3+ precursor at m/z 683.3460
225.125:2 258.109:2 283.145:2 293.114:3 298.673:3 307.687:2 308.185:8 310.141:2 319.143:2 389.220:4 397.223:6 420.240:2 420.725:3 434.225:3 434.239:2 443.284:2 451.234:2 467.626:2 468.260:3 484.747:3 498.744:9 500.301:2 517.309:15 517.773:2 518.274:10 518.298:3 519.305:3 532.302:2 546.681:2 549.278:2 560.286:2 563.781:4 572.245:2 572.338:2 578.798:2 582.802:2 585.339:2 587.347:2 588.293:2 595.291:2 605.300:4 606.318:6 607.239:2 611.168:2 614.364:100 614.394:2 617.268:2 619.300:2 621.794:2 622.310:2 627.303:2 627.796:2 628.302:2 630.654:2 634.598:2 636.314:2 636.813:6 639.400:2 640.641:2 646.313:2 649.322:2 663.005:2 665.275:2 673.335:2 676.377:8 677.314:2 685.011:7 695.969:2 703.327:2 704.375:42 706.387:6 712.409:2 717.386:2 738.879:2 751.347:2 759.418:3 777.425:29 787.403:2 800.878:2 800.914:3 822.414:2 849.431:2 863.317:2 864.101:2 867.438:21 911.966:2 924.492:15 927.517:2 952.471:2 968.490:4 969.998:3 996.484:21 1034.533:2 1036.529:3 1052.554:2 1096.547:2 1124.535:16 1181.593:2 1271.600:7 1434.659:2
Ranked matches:
1. DRFVSVYEQFYPGGK(cam)AK (0.65)
2. DRFVSVYEQFYPGGKAK(cam) (0.05)
Same sequence; the site is what is uncertain.
Peak annotations, taking the likeliest candidate: 517.309 is y(5); 614.364 is y(6) +P; 307.687 is y(6)++; 777.425 is y(7) +Y; 389.220 is y(7)++; 924.492 is y(8) +F; 1052.554 is y(9) +Q; 1181.593 is y(10) +E; 518.274 is b(4); 605.300 is b(5) +S; 704.375 is b(6) +V; 867.438 is b(7) +Y; 434.225 is b(7)++; 996.484 is b(8) +E; 498.744 is b(8)++; 1124.535 is b(9) +Q; 1271.600 is b(10) +F; 636.314 is b(10)++; 1434.659 is b(11) +Y; 849.431 is b(7)-H2O; 627.303 is b(10)-H2O++; 627.796 is b(10)-NH3++; 676.377 is a(6); 968.490 is a(8); 1096.547 is a(9); 258.109 is int. EQ; 293.114 is int. YE; 397.223 is int. PGGK(cam); 468.260 is int. PGGK(cam)A; 628.302 is b(10)-NH3++ isotope

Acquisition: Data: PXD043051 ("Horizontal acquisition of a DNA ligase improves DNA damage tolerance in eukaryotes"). Species sampled: Adineta vaga. Experimental condition: material: whole animal soluble protein extract. The peptides come from proteins digested with trypsin. Run on timsTOF Pro.